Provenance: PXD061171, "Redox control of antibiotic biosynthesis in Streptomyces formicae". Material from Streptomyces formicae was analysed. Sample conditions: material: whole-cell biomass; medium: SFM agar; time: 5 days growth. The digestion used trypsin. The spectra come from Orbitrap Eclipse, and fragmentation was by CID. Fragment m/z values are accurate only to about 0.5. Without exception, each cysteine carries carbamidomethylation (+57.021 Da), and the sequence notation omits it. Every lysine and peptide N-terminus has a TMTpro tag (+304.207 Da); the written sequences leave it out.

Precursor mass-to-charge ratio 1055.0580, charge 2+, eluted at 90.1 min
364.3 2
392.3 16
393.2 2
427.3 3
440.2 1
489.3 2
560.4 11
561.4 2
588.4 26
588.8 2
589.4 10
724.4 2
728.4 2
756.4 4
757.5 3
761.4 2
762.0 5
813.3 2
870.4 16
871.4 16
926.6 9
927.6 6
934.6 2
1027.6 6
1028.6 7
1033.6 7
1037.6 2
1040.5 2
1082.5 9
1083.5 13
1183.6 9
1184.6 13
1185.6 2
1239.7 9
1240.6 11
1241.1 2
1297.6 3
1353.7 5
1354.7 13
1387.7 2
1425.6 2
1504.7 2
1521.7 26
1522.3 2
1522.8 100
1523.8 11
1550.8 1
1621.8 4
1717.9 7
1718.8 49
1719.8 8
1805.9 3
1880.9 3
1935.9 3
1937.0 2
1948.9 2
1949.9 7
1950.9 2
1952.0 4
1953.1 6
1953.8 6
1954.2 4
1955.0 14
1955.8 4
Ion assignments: y7 at 870.4 | y9 +PD at 1082.5 | y10 +T at 1183.6 | y12 +GI at 1353.7 | y14 +PA at 1521.7 | y16 +PV at 1717.9 | b1 +S at 392.3 | b3 +PV at 588.4 | b5 +PA at 756.4 | b7 +GI at 926.6 | b8 +T at 1027.6 | b10 +PD at 1239.7 | y14-NH3 at 1504.7 | a1 at 364.3 | a3 at 560.4 | b1 iso1 at 393.2 | b5 iso1 at 757.5 | b7 iso1 at 927.6
First choice: SPVPAGITPDFYAGWAR
Estimated probability: 99%
Molecular formula: C93[13C]7H146N22[15N]2O26
Precursor error: -0.1 ppm
Cleavages seen: 6 of 16
Source protein: Flagellar hook-length control protein FliK (KY5_7610, A0A291QM47)
Organism: Streptomyces formicae
Order taken from the database: P2-V3, P4-A5, G6-I7, P9-D10, F11-R17